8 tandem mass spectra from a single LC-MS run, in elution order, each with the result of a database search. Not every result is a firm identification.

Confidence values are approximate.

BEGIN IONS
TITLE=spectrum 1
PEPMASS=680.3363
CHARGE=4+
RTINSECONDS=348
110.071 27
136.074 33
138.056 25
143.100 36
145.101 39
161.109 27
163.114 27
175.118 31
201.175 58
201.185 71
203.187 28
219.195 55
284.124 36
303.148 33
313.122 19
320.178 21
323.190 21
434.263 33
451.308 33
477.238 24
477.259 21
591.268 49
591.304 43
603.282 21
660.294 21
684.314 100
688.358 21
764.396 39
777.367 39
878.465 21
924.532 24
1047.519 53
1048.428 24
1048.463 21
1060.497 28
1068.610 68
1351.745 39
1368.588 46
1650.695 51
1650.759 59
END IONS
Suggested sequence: [iTRAQ8plex]-ESK[iTRAQ8plex]DPADYRPSGTNN[Deamidated]TSNR, tentative, 50%; [iTRAQ8plex]-ESK[iTRAQ8plex]DPADYRPSGTN[Deamidated]NTSNR, speculative, 15%
Neutral mass: 2717.316 Da
Peak identities for the first candidate: 136.074 -> imm. Y, 175.118 -> y1, 284.124 -> internal DPA, 434.263 -> b1, 477.238 -> y4, 603.282 -> internal PADYR, 684.314 -> y12++, 1048.463 -> y10, 1068.610 -> b4, 1351.745 -> b7, 1650.759 -> y15

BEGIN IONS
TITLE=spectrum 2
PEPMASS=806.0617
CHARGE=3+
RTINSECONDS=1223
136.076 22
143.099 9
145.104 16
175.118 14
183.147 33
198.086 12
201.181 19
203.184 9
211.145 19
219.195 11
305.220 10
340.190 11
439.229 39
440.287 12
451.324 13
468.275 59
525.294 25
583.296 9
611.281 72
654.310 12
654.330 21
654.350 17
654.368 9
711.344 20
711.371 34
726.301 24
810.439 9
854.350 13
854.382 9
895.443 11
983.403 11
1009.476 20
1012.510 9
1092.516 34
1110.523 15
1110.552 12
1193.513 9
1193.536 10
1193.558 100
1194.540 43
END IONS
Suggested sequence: [iTRAQ8plex]-YGEGPSNTLPLEQN[Deamidated]GDYTR, firm, 99%
Elemental formula: C97[13C]7H158N27[15N]O38 | Backbone bonds with an ion: 13 of 18 | Neutral mass: 2415.163 Da
Peak identities: 136.076 -> imm. Y, 175.118 -> y1, 183.147 -> internal LP-CO, 211.145 -> internal LP, 439.229 -> y3, 440.287 -> a1, 468.275 -> b1, 525.294 -> b2, 611.281 -> y5, 711.371 -> b4, 726.301 -> y6, 854.350 -> y7, 895.443 -> b6, 983.403 -> y8, 1009.476 -> b7, 1092.516 -> b8-H2O, 1110.523 -> b8, 1193.536 -> y10

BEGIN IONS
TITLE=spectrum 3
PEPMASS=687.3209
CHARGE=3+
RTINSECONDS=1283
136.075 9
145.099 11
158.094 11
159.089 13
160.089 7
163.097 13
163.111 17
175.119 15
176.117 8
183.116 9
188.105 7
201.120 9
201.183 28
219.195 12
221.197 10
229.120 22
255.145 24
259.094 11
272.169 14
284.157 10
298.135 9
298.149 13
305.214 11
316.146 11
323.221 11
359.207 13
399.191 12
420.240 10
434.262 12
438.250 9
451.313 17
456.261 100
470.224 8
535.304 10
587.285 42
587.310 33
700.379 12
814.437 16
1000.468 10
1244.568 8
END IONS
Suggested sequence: LDSLTASQEDADNIMPSPR, firm, 99%
Elemental formula: C84H138N24O34S | Backbone bonds with an ion: 10 of 18 | Neutral mass: 2058.941 Da
Peak identities: 158.094 -> y1-NH3, 175.119 -> y1, 201.120 -> a2, 229.120 -> b2, 255.145 -> y2-NH3, 272.169 -> y2, 298.135 -> b3-H2O, 316.146 -> b3, 359.207 -> y3, 438.250 -> y4-H2O, 456.261 -> y4, 587.310 -> y5, 700.379 -> y6, 814.437 -> y7, 1244.568 -> y11

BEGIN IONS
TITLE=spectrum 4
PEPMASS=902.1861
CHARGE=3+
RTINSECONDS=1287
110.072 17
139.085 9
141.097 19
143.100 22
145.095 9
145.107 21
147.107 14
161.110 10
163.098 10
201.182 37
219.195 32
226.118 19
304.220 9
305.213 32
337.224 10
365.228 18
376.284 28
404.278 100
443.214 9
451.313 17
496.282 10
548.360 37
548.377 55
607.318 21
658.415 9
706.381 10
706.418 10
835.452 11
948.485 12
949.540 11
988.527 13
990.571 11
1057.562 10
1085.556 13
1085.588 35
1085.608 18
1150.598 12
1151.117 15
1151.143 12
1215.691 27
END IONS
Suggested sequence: [iTRAQ8plex]-VPPAVNQVELHPQWQQPK[iTRAQ8plex] as its M+1 isotope, speculative, 30%; [iTRAQ8plex]-VPPAVN[Deamidated]QVELHPQWQQPK[iTRAQ8plex], speculative, 30%; [iTRAQ8plex]-VPPAVNQ[Deamidated]VELHPQWQQPK[iTRAQ8plex], speculative, 5%
Neutral mass: 2703.536 Da (M+1 peak)
Peak identities for the first candidate: 110.072 -> imm. H, 305.213 -> intact tag, 376.284 -> a1, 404.278 -> b1, 451.313 -> y1, 548.377 -> y2, 607.318 -> internal PPAVNQ, 990.571 -> y5, 1215.691 -> y7

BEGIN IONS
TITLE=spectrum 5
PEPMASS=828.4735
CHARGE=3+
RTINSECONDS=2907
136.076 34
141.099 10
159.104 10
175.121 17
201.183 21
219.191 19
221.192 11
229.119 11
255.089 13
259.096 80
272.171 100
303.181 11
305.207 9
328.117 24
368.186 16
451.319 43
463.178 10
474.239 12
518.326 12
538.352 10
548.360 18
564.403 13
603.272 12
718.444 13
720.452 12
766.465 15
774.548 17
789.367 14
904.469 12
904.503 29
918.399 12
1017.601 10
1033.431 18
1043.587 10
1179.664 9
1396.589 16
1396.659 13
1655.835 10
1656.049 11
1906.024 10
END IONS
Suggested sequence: [iTRAQ8plex]-VNQIGTVTESIQAALDSK[iTRAQ8plex] as its M+1 isotope, speculative, 35%; [iTRAQ8plex]-VNQ[Deamidated]IGTVTESIQAALDSK[iTRAQ8plex], speculative, 15%
Neutral mass: 2482.399 Da (M+1 peak)
Peak identities for the first candidate: 451.319 -> y1, 518.326 -> b2, 538.352 -> y2, 766.465 -> y4

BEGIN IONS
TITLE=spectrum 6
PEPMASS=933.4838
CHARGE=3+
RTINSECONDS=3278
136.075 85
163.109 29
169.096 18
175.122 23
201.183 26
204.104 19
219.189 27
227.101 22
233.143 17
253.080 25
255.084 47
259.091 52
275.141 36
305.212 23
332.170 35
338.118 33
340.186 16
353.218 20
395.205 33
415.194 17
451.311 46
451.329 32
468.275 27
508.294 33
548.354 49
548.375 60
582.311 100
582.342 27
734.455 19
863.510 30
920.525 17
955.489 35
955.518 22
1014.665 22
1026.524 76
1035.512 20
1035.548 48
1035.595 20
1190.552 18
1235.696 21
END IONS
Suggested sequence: [iTRAQ8plex]-YNPFEAYVGSESIGDEIIIYGR as its M+2 isotope, good, 90%
Elemental formula: C121[13C]7H190N29[15N]O40 | Backbone bonds with an ion: 10 of 21 | Neutral mass: 2797.430 Da (M+2 peak)
Peak identities: 136.075 -> imm. Y, 175.122 -> y1, 305.212 -> intact tag, 395.205 -> y3, 468.275 -> b1, 508.294 -> y4, 582.311 -> b2, 734.455 -> y6, 863.510 -> y7, 955.489 -> b5, 1026.524 -> b6, 1035.548 -> y9

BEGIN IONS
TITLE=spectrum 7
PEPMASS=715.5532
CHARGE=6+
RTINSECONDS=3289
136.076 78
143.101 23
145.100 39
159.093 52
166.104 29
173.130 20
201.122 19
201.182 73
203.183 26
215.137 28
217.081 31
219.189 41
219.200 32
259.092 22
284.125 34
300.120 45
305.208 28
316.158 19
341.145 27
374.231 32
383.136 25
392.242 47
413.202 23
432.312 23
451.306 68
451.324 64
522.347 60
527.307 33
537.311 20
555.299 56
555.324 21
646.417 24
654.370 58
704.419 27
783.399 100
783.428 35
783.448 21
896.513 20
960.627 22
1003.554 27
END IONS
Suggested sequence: [iTRAQ8plex]-SYVEISESLGVDK[iTRAQ8plex]PSDILFVTDVYQEATAAK[iTRAQ8plex] as its M+1 isotope, tentative, 55%
Neutral mass: 4287.276 Da (M+1 peak)
Peak identities: 136.076 -> imm. Y, 300.120 -> internal PSD, 305.208 -> intact tag, 374.231 -> y5-H2O++, 392.242 -> b1, 413.202 -> internal PSDI, 451.324 -> y1, 522.347 -> y2, 527.307 -> a2, 555.299 -> b2, 654.370 -> b3, 704.419 -> internal GVDK[iTRAQ8plex], 783.428 -> b4, 896.513 -> b5

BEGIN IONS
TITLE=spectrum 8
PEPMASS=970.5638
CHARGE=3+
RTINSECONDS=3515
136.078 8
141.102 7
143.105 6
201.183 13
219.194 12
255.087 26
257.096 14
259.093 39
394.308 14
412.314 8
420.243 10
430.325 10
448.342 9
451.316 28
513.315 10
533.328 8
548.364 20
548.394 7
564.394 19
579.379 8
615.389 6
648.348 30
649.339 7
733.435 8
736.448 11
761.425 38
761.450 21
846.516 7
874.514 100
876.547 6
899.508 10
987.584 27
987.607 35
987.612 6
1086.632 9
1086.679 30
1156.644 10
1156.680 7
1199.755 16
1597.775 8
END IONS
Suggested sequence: [iTRAQ8plex]-DLDLLIVILPDNN[Deamidated]GSLYGDLK[iTRAQ8plex], tentative, 55%; [iTRAQ8plex]-DLDLLIVILPDNNGSLYGDLK[iTRAQ8plex] as its M+1 isotope, speculative, 25%; [iTRAQ8plex]-DLDLLIVILPDN[Deamidated]NGSLYGDLK[iTRAQ8plex], speculative, 10%
Neutral mass: 2908.670 Da
Peak identities for the first candidate: 136.078 -> imm. Y, 420.243 -> b1, 451.316 -> y1, 533.328 -> b2, 564.394 -> y2, 648.348 -> b3, 733.435 -> a4, 736.448 -> y4, 761.425 -> b4, 846.516 -> a5, 874.514 -> b5, 899.508 -> y5, 987.607 -> b6, 1086.679 -> b7, 1156.644 -> y8, 1199.755 -> b8, 1597.775 -> y12

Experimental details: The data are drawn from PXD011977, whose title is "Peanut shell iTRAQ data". The biological source of the sample is Arachis hypogaea. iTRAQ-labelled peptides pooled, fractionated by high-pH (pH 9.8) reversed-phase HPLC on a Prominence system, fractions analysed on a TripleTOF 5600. The sample: run type: fraction series; material: shell; extract: high-pH reversed-phase peptide fraction; itraq channels: mixed treatment conditions. Protease for the digest: trypsin. Analysis was carried out on TripleTOF 5600.